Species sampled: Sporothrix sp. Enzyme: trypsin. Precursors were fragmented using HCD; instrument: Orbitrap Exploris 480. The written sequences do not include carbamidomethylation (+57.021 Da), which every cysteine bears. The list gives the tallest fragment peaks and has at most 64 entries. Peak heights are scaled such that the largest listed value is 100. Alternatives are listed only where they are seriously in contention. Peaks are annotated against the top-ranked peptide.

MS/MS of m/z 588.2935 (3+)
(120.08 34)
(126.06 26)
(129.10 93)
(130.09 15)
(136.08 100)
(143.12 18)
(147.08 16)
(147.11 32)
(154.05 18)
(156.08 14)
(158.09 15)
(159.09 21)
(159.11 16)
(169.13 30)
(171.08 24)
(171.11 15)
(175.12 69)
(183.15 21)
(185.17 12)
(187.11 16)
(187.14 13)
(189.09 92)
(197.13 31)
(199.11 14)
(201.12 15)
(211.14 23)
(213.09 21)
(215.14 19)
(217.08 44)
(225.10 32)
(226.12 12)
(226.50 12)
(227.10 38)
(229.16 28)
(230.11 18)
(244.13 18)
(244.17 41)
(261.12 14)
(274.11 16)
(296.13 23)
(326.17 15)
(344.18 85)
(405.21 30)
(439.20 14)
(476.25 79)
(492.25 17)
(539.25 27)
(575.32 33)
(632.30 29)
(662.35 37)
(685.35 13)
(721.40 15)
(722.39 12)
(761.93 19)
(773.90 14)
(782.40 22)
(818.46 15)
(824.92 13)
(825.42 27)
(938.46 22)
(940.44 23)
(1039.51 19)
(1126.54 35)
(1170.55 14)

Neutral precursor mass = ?
1761.859 Da, calculated as (m/z − 1.00728) × 3.

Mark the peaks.
  175.12 y1
  405.21 y3
  476.25 y4
  575.32 y5
  662.35 y6
  825.42 y7
  940.44 y8
  1039.51 y9
  1126.54 y10
  632.30 y11^2+
  773.90 y14^2+
  217.08 b2
  274.11 b3
  938.46 b9
  158.09 y1-NH3
  230.11 y4-NH3^2+
  1170.55 b11-H2O
  189.09 a2
  143.12 internal GI-CO
  159.11 internal SV-CO
  171.11 internal GI
  187.11 internal SV
  225.10 internal HS
  439.20 internal HSVD
  136.08 imm Y

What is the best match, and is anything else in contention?
SEGIIHSVDYSVATER
Estimated confidence: firm, 99%

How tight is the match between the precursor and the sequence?
The error is +3.0 ppm relative to the theoretical m/z of 588.2917.

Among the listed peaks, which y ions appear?
y1, y3, y4, y5, y6, y7, y8, y9, y10, y11 and y14.

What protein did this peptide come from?
non-specific serine/threonine protein kinase (ENV7, A0ABP0BCT8, Sporothrix eucalyptigena), residues 88 to 103.

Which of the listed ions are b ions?
b2, b3 and b9.